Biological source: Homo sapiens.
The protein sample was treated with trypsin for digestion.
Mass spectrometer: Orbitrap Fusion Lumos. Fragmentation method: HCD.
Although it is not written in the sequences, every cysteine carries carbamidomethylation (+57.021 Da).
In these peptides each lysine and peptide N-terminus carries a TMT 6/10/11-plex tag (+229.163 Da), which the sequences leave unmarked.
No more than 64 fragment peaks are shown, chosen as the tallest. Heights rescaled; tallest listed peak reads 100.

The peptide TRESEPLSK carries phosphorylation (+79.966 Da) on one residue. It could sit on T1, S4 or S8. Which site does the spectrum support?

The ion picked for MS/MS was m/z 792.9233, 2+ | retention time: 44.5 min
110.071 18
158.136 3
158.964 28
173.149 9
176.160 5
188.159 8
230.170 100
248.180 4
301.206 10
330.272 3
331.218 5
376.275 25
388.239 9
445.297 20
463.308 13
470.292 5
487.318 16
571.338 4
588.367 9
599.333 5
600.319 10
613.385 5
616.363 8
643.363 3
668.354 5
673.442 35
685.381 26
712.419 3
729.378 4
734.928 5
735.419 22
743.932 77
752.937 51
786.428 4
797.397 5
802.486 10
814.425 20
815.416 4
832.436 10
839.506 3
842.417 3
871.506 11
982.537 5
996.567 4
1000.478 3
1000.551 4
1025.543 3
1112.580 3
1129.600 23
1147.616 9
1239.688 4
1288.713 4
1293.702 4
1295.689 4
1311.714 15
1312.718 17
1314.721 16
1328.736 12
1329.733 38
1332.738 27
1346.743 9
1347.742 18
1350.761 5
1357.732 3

With the modification at S4, the peptide reads TRES[Phospho]EPLSK. Ion(s) b1 at 331.218, b2 at 487.318 and b3 at 616.363: match for S4, no match for T1. Checked against y2 at 463.308, y4 at 673.442 and y5 at 802.486: S4 fits, no fit for S8.

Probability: 99%
Peak identities: whole tag 230.170; b1 331.218; y1 376.275; y2-H2O 445.297; y2 463.308; b2-NH3 470.292; b2 487.318; a3 588.367; b3-NH3 599.333; b3 616.363; y4 673.442; b4-H3PO4 685.381; precursor-H3PO4 2+ 743.932; y5 802.486; b5-H3PO4 814.425; y6-H3PO4 871.506; y7-H3PO4 1000.551